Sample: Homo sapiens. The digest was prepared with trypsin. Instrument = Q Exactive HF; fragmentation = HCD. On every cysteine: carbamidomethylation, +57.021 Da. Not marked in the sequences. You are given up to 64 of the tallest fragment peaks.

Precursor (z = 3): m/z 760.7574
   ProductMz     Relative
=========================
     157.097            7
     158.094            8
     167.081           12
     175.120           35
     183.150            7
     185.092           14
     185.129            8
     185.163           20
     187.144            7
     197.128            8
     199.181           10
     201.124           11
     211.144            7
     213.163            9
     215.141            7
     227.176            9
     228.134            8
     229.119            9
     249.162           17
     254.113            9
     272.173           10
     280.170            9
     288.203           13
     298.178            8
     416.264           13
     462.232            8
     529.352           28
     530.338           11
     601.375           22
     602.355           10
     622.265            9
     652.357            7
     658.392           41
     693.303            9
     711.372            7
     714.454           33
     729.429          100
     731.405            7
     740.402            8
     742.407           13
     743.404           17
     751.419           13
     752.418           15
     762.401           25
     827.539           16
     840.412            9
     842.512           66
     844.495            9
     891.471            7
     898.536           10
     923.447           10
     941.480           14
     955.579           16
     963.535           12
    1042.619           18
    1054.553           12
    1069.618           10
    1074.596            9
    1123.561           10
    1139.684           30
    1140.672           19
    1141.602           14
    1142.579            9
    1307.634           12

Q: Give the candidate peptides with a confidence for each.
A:
1. YIGVM(+15.99)M(+15.99)LTLSPSILAELQLR (confidence 0.99)

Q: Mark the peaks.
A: 175.120 is y1 +R, 288.203 is y2 +L, 416.264 is y3 +Q, 529.352 is y4 +L, 658.392 is y5 +E, 729.429 is y6 +A, 842.512 is y7 +L, 1042.619 is y9 +SI, 1139.684 is y10 +P, 840.412 is b7, 158.094 is y1-NH3, 923.447 is b8-H2O, 1123.561 is b10-H2O, 1307.634 is b12-H2O, 249.162 is a2, 157.097 is int(GV), 167.081 is int(SP-H2O), 185.092 is int(SP), 185.129 is int(LA), 187.144 is int(LT-CO), 197.128 is int(LT-H2O), 199.181 is int(IL-CO), 201.124 is int(LS), 215.141 is int(LT), 227.176 is int(IL), 298.178 is int(LSP)

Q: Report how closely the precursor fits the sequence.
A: The theoretical value, m/z 760.7496, yields a relative error of +10.3 ppm.

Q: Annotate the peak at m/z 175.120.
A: That peak, m/z 175.120, is y1: the last residue (R), charge 1+.

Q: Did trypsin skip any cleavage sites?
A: None present.

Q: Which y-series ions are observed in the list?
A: y1, y2, y3, y4, y5, y6, y7, y9 and y10.